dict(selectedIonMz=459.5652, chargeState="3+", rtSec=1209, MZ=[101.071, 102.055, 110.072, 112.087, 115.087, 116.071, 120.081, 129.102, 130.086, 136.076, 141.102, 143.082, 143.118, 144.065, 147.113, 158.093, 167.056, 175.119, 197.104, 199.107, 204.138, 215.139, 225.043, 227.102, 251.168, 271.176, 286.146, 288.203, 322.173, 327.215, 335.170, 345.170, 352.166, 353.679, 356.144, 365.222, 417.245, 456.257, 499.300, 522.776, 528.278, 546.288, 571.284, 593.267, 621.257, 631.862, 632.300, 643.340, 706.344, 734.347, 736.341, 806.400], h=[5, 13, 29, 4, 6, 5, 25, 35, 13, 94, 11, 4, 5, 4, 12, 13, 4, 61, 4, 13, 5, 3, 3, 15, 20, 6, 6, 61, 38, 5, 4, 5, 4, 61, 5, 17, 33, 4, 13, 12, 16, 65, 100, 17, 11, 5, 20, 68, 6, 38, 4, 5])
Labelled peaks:
m/z 102.06: imm(E)
m/z 112.09: imm(R-NH3)
m/z 136.08: imm(Y)
m/z 143.12: a2
m/z 158.09: y1-NH3
m/z 175.12: y1
m/z 199.11: PE-CO internal
m/z 227.10: PE internal
m/z 271.18: y2-NH3
m/z 286.15: b5^2
m/z 288.20: y2
m/z 322.17: y5^2
m/z 327.22: b3
m/z 356.14: PEE internal
m/z 417.25: y3
m/z 456.26: b4
m/z 528.28: y4-H2O
m/z 546.29: y4
m/z 571.28: b5
m/z 632.30: y10^2
m/z 643.34: y5
m/z 734.35: b6
m/z 806.40: y6
Interpretation: IGREDYPEEIR
Confidence: 99%
Alternatives: n/a
Modifications: none
Cleavages seen: 9 of 10
Residues the ladder does not order: G2-R3

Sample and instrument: Cleaved with trypsin. The experiment used Q Exactive as its mass spectrometer.